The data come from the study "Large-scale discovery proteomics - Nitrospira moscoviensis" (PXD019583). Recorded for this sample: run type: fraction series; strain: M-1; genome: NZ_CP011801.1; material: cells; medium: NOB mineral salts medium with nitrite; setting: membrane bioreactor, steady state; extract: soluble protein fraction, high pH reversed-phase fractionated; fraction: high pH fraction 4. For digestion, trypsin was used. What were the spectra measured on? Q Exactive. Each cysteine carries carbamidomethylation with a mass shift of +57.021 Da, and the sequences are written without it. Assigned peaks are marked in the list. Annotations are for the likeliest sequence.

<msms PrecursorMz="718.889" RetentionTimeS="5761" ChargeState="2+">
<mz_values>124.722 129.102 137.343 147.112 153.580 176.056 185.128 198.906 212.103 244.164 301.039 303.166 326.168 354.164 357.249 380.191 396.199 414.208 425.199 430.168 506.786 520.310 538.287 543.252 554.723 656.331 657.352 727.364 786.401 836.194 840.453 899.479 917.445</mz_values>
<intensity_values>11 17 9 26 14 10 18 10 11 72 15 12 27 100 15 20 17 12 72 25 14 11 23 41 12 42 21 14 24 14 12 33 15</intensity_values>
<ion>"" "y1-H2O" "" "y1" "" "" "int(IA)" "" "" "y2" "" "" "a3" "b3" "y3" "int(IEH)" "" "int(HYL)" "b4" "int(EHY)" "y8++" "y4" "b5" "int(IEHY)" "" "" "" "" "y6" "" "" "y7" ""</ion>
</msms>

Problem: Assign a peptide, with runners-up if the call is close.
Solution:
#1 [-17.0265]-QEIAIIEHYLPK, confident

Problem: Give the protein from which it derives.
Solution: GatB/YqeY domain-containing protein (NITMOv2_1125, A0A0K2G9A9), residues 81 to 92.

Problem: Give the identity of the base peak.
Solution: The peak at m/z 354.164 belongs to b3, i.e. the first 3 residues (QEI), charge 1+.

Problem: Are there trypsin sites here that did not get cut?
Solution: No, none.